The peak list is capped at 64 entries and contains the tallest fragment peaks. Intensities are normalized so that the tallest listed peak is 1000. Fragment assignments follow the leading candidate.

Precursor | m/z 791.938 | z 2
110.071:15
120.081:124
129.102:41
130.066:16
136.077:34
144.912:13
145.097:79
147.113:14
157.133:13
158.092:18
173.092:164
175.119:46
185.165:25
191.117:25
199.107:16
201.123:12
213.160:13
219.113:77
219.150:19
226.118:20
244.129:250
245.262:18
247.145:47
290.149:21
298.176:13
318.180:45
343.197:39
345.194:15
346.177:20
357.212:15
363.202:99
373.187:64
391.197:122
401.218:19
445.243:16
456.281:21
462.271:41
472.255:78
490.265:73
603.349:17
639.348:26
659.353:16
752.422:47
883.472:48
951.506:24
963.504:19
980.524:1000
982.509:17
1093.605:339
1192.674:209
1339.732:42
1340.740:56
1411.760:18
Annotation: 175.119 (y1 +R); 639.348 (y5); 752.422 (y6 +L); 883.472 (y7 +M); 980.524 (y8 +P); 1093.605 (y9 +L); 1192.674 (y10 +V); 1339.732 (y11 +F); 173.092 (b2 +TA); 244.129 (b3 +A); 391.197 (b4 +F); 490.265 (b5 +V); 603.349 (b6 +L); 158.092 (y1-NH3); 963.504 (y8-NH3); 226.118 (b3-H2O); 373.187 (b4-H2O); 472.255 (b5-H2O); 145.097 (a2); 363.202 (a4); 462.271 (a5); 185.165 (internal VL-CO); 191.117 (internal AF-CO); 201.123 (internal LS); 213.160 (internal VL); 219.113 (internal AF); 219.150 (internal FV-CO); 247.145 (internal FV); 290.149 (internal AAF); 318.180 (internal AFV); 120.081 (Imm-F); 136.077 (Imm-Y); 1340.740 (y11 isotope)
Assignment: TAAFVLPMLSYITR
Estimated confidence: very high, 99%
Mods: none
Calculated mass: 1581.8589 Da
Backbone bonds with an ion: 9 of 13
Residues whose order the peaks leave open: T1-A2, S10-T13

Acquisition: Digested with trypsin. MS/MS acquired on Q Exactive.